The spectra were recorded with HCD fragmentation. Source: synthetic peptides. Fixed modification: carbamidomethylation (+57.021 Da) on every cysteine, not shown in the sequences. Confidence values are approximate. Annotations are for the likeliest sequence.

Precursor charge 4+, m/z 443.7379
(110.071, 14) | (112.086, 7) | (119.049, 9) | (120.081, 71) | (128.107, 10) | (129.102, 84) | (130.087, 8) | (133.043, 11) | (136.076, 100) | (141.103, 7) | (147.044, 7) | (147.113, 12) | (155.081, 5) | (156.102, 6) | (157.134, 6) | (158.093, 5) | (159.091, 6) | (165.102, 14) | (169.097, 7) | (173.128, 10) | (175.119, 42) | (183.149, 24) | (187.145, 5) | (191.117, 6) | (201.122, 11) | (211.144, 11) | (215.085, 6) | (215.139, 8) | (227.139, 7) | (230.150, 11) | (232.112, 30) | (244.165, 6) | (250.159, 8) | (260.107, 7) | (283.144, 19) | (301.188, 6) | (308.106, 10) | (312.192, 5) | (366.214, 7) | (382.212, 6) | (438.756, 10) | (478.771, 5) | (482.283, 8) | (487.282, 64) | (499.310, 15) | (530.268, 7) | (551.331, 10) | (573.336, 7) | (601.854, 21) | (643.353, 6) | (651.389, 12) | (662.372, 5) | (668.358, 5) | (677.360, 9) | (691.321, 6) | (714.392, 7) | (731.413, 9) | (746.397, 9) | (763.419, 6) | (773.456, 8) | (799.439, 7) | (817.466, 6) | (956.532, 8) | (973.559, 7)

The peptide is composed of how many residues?
The peptide is 14 residues long.

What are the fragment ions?
112.086: imm(R-NH3)
120.081: imm(F)
133.043: imm(C(cam))
136.076: imm(Y)
141.103: int PA-CO
158.093: y1-NH3
169.097: int PA
173.128: int VT-CO
175.119: y1
183.149: int PL-CO
187.145: int LT-CO
201.122: int VT
211.144: int PL
215.139: int LT
230.150: int TK
232.112: int CV-CO
250.159: y4++
260.107: int CV
283.144: a2
308.106: int FC
312.192: int PLT
382.212: y6++
438.756: y7++
478.771: y8-NH3++
482.283: y4-NH3
487.282: y8++
499.310: y4
551.331: y9++
601.854: y10++
651.389: y11++
662.372: y5
746.397: y6-NH3
763.419: y6
956.532: y8-NH3
973.559: y8

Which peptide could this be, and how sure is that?
YFCVTKPLTYPARR
Match confidence: 99%

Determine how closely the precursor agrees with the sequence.
Theory gives m/z 443.7383; the error is then -0.8 ppm.

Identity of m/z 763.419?
The identity of the m/z 763.419 peak is y6: the last 6 residues (TYPARR), charge 1+.